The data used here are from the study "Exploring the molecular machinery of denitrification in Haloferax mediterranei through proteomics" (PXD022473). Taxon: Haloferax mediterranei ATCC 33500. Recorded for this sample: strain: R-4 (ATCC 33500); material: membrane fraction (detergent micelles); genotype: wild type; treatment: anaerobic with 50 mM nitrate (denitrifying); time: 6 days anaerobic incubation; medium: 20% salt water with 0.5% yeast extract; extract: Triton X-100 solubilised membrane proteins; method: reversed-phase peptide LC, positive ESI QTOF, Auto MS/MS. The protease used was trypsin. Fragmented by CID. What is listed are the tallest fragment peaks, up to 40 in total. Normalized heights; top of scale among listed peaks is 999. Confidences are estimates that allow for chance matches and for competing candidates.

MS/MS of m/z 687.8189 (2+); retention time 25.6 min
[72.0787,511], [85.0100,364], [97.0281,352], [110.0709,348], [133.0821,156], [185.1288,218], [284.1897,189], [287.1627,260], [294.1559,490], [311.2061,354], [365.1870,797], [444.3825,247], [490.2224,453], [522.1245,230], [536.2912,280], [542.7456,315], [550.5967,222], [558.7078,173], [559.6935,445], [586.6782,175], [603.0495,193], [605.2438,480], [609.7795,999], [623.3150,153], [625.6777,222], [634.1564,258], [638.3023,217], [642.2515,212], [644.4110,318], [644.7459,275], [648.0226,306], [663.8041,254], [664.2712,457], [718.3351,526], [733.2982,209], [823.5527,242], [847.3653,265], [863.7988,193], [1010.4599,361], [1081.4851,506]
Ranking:
* VGHAYELDGEER (confidence 99%)
Modified residues: none | Matched intensity: 43% | Protein match: Adenylosuccinate synthetase (purA, I3R3P6) | Observed mass: 1373.623 Da | Residues the ladder does not order: V1-G2, G9-R12
What each peak is: 609.7795 -> y10^2; 365.1870 -> b4; 718.3351 -> y6; 72.0787 -> imm V; 1081.4851 -> y9; 294.1559 -> b3; 605.2438 -> y5; 490.2224 -> y4; 1010.4599 -> y8; 110.0709 -> imm H; 847.3653 -> y7